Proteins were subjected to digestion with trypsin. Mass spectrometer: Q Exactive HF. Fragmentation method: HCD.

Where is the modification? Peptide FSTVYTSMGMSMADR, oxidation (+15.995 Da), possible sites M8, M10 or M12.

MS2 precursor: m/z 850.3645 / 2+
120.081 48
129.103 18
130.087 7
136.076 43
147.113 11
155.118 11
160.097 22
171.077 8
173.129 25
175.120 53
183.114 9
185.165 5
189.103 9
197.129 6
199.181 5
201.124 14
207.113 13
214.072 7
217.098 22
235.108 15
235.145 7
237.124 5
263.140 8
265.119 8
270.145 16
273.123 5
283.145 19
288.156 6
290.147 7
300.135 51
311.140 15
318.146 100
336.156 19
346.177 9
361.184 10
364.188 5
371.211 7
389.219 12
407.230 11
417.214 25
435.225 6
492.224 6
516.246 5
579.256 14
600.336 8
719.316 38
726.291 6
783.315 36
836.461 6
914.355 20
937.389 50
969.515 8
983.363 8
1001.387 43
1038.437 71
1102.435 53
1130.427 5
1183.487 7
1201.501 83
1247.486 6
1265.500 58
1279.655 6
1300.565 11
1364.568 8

The location is M10: FSTVYTSMGM[Oxidation]SMADR. y6 at 726.291 and y7 at 783.315 will fit M10 but will not fit M8. Putting the modification on M10 matches y4 at 492.224 and y5 at 579.256; putting it on M12 does not.

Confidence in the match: 0.99
Labelled peaks: 175.12 (y1) | 290.15 (y2) | 361.18 (y3) | 492.22 (y4) | 579.26 (y5) | 726.29 (y6) | 783.32 (y7) | 914.36 (y8) | 1001.39 (y9) | 1102.44 (y10) | 1265.50 (y11) | 1364.57 (y12) | 235.11 (b2) | 336.16 (b3) | 435.23 (b4) | 273.12 (y2-NH3) | 719.32 (y7-CH4SO) | 937.39 (y9-CH4SO) | 1038.44 (y10-CH4SO) | 1201.50 (y11-CH4SO) | 1247.49 (y11-H2O) | 1300.57 (y12-CH4SO) | 217.10 (b2-H2O) | 318.15 (b3-H2O) | 417.21 (b4-H2O) | 207.11 (a2) | 407.23 (a4) | 173.13 (internal TV-CO) | 183.11 (internal TV-H2O) | 201.12 (internal TV) | 235.15 (internal VY-CO) | 237.12 (internal YT-CO) | 263.14 (internal VY) | 265.12 (internal YT) | 270.15 (internal STV-H2O) | 288.16 (internal STV) | 346.18 (internal TVY-H2O) | 364.19 (internal TVY) | 120.08 (immonium F) | 136.08 (immonium Y)